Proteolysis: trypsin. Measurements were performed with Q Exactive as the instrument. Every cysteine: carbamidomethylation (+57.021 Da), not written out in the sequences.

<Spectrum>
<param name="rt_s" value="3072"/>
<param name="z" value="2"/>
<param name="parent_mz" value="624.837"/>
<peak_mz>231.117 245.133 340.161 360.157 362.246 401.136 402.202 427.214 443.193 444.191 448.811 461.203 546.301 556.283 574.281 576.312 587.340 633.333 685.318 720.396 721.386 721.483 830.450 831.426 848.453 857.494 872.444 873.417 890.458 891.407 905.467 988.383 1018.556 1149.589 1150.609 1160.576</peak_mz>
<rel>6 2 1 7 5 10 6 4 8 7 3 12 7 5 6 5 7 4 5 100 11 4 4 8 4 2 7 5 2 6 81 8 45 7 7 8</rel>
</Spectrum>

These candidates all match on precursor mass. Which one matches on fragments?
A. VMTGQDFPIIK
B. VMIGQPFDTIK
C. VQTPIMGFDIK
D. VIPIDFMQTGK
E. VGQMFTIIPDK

Select B (VMIGQPFDTIK).

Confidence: almost certain, 99%
Ion assignments: 720.40 (y6), 905.47 (y8), 1018.56 (y9), 461.20 (int PFDT), 831.43 (y7-NH3), 1149.59 (y10), 360.16 (int PFD), 231.12 (b2), 848.45 (y7), 830.45 (y7-H2O), 245.13 (int MI)